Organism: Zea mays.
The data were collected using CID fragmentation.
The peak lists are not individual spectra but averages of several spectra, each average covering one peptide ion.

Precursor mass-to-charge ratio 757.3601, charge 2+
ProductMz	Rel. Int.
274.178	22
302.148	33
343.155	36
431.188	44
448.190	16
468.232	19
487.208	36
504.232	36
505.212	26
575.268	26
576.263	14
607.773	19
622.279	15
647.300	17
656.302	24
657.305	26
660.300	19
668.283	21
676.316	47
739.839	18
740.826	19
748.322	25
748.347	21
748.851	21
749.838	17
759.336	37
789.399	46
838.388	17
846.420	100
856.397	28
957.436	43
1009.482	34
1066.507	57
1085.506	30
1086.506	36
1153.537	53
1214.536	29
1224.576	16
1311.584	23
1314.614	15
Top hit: TTSASGYGLTADDVR (99%)
Modified residues: none | Elemental formula: C62H100N18O26 | Share of listed intensity explained: 60%
Fragment matches:
mz,ion
274.178,y2+
504.232,y4+
575.268,y5+
676.316,y6+
789.399,y7+
846.420,y8+
1009.482,y9+
1066.507,y10+
1153.537,y11+
1224.576,y12+
1311.584,y13+
656.302,y13++
448.190,b5+
505.212,b6+
668.283,b7+
838.388,b9+
647.300,y13-H2O++
343.155,b4-H2O+
487.208,b6-H2O+
748.347,prec-H2O++
748.851,prec-NH3++
576.263,y5+ isotope